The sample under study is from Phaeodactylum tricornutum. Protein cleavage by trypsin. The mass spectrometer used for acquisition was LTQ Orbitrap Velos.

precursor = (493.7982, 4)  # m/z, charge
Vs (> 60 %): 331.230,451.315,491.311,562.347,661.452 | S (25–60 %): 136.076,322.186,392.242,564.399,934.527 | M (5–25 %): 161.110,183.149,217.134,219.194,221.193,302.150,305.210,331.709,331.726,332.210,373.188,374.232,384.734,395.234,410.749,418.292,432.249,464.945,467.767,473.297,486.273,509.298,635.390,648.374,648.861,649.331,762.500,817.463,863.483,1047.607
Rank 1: [+304.2054]-SVAPFGALYTPLK[+304.2054] (99%)
Modifications: an iTRAQ 8-plex tag on the N-terminus and an iTRAQ 8-plex tag on K13; Formula: C80[13C]14H150N20[15N]2O23; Calculated monoisotopic mass: 1971.1655 Da; Precursor mass error: -0.9 ppm; Bonds covered: 10 of 12; Source protein: Protein transport protein SEC23 (PTTT1_LOCUS1677, A0A8J9RYP7); Protein's organism: Phaeodactylum tricornutum; Residues the ladder does not order: P4-G6
Peak labels:
136.076,Imm-Y
302.150,int PFG
305.210,tag ion
331.230,y3^2+
373.188,int APFG
392.242,b1
451.315,y1
473.297,b2-18
491.311,b2
562.347,b3
564.399,y2
649.331,int PFGALY
661.452,y3
762.500,y4
863.483,b6
934.527,b7
1047.607,b8